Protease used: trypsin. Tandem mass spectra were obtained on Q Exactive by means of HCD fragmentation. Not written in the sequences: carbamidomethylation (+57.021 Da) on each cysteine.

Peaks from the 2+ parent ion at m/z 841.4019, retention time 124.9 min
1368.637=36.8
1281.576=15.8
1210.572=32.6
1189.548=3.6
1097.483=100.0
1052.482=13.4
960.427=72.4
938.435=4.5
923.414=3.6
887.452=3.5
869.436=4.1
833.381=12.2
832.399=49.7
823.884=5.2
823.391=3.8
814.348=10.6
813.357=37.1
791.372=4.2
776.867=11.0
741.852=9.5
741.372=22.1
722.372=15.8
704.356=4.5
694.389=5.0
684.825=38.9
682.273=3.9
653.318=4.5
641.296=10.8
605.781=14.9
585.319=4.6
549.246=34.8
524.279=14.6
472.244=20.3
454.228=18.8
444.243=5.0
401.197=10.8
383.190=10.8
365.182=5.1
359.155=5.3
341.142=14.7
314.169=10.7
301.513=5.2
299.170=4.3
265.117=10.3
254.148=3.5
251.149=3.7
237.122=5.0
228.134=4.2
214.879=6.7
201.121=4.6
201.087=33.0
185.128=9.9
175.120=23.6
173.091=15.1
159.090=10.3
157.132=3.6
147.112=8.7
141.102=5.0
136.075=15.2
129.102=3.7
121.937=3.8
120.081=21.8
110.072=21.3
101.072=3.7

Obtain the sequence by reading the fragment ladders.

Taking the precursor at m/z 841.4019 with its charge of 2+, we get a neutral mass of 1680.789 Da.

The y-ion series, read from the C-terminus, with a start of 19.018 (water plus a proton):
y1 175.120: +156.102 = R
y ion 524.279: +349.159 = a gap that may be W + Y (this step gives no order)
y ion 653.318: +129.039 = E
y ion 813.357: +160.039 = C(+57.02)
y ion 960.427: +147.070 = F
y ion 1097.483: +137.056 = H
y ion 1210.572: +113.089 = L/I
y ion 1368.637: +158.065 = a gap that may be A + S, or G + T (this step gives no order)
From the last y ion up to MH+: 313.16 = an unassigned stretch

b series, read from the N-terminus, beginning at a proton (1.007):
b2 201.087: +200.080 = a gap that may be A + E (this step gives no order)
b3 314.169: +113.082 = L/I
b4 401.197: +87.028 = S
b5 472.244: +71.047 = A
b6 585.319: +113.075 = L/I
b7 722.372: +137.053 = H
b8 869.436: +147.064 = F

Sequence with mass gaps: (200.080 Da)LSALHFCE(349.159 Da)R. L is written for L/I.

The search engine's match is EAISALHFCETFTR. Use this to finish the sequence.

200.080 = EA (calculated 200.080)
349.159 = TFT (calculated 349.164)
The whole peptide comes to 1680.793 Da, against 1680.789 measured.

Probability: 0.99
Identified fragments: imm. H at 110.072; imm. F at 120.081; int AI-CO at 157.132; a2 at 173.091; y1 at 175.120; int AI at 185.128; b2 at 201.087; int IS at 201.121; int LH at 251.149; b3 at 314.169; b4-H2O at 383.190; b4 at 401.197; a5 at 444.243; b5-H2O at 454.228; b5 at 472.244; y4 at 524.279; y8²⁺ at 549.246; b6 at 585.319; y9²⁺ at 605.781; y10²⁺ at 641.296; y5 at 653.318; y11²⁺ at 684.825; a7 at 694.389; b7 at 722.372; y12²⁺ at 741.372; y13²⁺ at 776.867; y6 at 813.357; precursor-H2O²⁺ at 832.399; b8 at 869.436; y7 at 960.427; y8 at 1097.483; y9 at 1210.572; y11 at 1368.637